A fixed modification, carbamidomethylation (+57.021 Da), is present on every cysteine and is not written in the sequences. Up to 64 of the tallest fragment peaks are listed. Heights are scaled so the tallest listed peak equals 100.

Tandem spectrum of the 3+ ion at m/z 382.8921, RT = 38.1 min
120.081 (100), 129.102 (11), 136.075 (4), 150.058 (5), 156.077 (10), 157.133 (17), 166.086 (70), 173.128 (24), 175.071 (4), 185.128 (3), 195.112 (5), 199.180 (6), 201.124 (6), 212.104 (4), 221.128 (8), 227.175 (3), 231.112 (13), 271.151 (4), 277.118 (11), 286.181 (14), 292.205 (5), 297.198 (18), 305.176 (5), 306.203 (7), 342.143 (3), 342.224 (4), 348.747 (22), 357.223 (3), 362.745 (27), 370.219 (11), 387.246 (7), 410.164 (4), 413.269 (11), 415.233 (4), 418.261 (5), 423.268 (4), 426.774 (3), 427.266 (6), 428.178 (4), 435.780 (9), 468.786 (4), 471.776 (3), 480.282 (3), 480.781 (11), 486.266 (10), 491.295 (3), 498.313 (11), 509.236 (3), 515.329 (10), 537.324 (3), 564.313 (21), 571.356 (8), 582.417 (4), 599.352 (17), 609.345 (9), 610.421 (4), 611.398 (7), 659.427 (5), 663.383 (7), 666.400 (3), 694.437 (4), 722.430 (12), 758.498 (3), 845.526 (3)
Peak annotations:
| m/z | ion |
|---|---|
| 166.086 | y1 +F |
| 271.151 | b2 +RN |
| 370.219 | b3 +V |
| 498.313 | b4 +K |
| 611.398 | b5 +L |
| 306.203 | b5^2 |
| 362.745 | b6^2 +L |
| 427.266 | b7^2 +E |
| 491.295 | b8^2 +Q |
| 277.118 | y2-NH3 |
| 297.198 | b5-H2O^2 |
| 418.261 | b7-H2O^2 |
| 342.224 | a3 |
| 199.180 | int. LL-CO |
| 227.175 | int. LL |
| 120.081 | imm F |
Putative peptide: RNVKLLEQF, 99%
Modifications: none | Molecular formula: C52H87N15O14 | Calculated mass: 1145.6557 Da | Precursor mass error: -1.1 ppm | Cleavages seen: 7 of 8 | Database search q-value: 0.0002 | From protein: Small ribosomal subunit protein mS40 (MRPS18B, Q9Y676) | Species: Homo sapiens | Order taken from the database: R1-N2

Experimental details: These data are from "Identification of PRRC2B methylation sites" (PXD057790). Species sampled: Homo sapiens. Experimental condition: strain: HEK 293T; extract: chymotrypsin digest. The protease here was chymotrypsin. Instrument: Q Exactive; fragmentation: HCD.